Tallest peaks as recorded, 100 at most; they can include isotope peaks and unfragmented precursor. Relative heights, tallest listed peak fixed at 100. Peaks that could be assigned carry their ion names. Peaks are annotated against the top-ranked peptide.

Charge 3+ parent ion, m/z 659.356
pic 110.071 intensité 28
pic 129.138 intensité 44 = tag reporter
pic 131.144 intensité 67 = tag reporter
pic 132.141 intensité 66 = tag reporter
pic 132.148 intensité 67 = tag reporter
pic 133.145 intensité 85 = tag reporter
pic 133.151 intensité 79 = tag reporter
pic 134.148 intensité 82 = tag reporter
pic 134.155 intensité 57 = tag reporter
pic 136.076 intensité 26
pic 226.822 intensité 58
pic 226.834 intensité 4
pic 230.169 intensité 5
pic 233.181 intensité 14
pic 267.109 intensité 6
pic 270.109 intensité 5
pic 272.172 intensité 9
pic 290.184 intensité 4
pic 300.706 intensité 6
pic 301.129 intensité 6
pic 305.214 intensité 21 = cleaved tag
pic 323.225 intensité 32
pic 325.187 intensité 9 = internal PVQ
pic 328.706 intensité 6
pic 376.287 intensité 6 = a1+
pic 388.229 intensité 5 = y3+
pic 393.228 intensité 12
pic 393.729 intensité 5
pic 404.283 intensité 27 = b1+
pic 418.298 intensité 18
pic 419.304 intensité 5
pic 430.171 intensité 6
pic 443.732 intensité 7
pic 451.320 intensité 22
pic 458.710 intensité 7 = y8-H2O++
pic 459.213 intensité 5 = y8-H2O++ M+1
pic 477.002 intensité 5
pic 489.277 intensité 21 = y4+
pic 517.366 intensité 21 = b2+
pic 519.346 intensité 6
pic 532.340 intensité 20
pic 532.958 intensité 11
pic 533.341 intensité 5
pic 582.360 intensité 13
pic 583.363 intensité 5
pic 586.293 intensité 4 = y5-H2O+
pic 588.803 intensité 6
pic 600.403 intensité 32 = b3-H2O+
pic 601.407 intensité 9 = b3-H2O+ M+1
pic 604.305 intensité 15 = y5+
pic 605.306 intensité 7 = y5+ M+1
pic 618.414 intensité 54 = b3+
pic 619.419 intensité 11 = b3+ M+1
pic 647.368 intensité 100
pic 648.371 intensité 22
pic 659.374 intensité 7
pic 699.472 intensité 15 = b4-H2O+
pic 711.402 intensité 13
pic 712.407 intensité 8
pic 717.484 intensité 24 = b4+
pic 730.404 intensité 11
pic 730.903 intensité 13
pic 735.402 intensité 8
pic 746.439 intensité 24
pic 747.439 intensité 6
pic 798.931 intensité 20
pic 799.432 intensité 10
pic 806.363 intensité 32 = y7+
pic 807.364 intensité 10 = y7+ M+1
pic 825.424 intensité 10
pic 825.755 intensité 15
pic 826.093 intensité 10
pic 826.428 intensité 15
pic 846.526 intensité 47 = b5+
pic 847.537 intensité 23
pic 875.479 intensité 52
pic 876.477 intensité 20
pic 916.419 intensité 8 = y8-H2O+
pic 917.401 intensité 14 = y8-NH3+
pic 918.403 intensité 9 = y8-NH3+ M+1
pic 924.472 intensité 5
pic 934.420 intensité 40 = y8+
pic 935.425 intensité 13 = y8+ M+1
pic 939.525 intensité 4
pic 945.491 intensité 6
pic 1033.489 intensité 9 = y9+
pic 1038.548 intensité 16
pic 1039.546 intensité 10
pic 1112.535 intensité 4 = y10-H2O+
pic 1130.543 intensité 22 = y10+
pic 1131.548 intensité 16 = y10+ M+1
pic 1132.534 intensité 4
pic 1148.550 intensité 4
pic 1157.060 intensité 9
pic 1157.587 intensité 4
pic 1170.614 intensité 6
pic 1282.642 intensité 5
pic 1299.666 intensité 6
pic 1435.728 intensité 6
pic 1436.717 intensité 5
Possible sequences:
* [+304.2071]-VLTVEPVQSDDTNVR - 0.99
Mods: a TMTpro tag on the N-terminus; Elemental formula: C78[13C]7H143N21[15N]2O30; Calculated mass: 1975.0547 Da; Matched intensity: 56%; Bonds covered: 11 of 14; Organism: Bdellovibrio bacteriovorus; Precursor neutral mass: 1975.046 Da; Residues whose order the peaks leave open: S9-D10, N13-R15

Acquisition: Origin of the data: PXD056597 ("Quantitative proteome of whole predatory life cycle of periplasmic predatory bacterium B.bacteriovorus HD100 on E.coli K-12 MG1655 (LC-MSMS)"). The sample derives from Bdellovibrio bacteriovorus HD100. Conditions of this sample: strain: HD100 and K-12 MG1655; material: cell pellet; genotype: wild type; medium: Ca/HEPES buffer. Digestion was done with trypsin. The mass spectrometer used for acquisition was Orbitrap Fusion Lumos.